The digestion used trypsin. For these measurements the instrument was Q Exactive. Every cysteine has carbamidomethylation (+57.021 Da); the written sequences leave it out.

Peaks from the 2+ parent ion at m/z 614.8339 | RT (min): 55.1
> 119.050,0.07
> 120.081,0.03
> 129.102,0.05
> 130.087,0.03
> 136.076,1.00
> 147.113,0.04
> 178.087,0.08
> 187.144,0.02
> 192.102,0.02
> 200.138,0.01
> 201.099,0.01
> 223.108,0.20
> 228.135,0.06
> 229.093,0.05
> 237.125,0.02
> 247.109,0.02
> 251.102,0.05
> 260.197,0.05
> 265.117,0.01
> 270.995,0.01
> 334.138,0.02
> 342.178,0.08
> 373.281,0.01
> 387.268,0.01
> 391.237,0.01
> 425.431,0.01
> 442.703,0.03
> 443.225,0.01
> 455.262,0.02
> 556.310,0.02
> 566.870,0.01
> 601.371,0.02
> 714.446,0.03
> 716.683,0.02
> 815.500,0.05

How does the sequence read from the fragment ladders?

Since the precursor at m/z 614.8339 has charge 2+, its neutral mass is 1227.653 Da.

y series (read from the C-terminus; start 19.018, water plus a proton):
y1 147.113: +128.095 = K
y2 260.197: +113.084 = L/I
y3 373.281: +113.084 = L/I
y5 601.371: +228.090 = a gap (could be M + P, or N + N, in either order)
y6 714.446: +113.075 = L/I
y7 815.500: +101.054 = T
Final y -> MH+: 413.16 = a gap that this step does not resolve

These singly charged ions give only part of the sequence: <413.16>TL<228.090>LLK. Read L as L or I.

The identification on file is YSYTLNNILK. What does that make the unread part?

YSY accounts for the 413.16 gap (calc. 413.159).
NN accounts for the 228.090 gap (calc. 228.086).
Calculated mass 1227.650 Da; observed 1227.653 Da.

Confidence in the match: near certain, 99%
Ion assignments:
- 147.113: y1
- 260.197: y2
- 373.281: y3
- 601.371: y5
- 714.446: y6
- 815.500: y7
- 251.102: b2
- 129.102: y1-H2O
- 130.087: y1-NH3
- 223.108: a2
- 200.138: LN-CO internal
- 201.099: NN-CO internal
- 228.135: LN internal
- 229.093: NN internal
- 237.125: YT-CO internal
- 247.109: YT-H2O internal
- 265.117: YT internal
- 342.178: LNN internal
- 443.225: TLNN internal
- 455.262: LNNI internal
- 136.076: imm. Y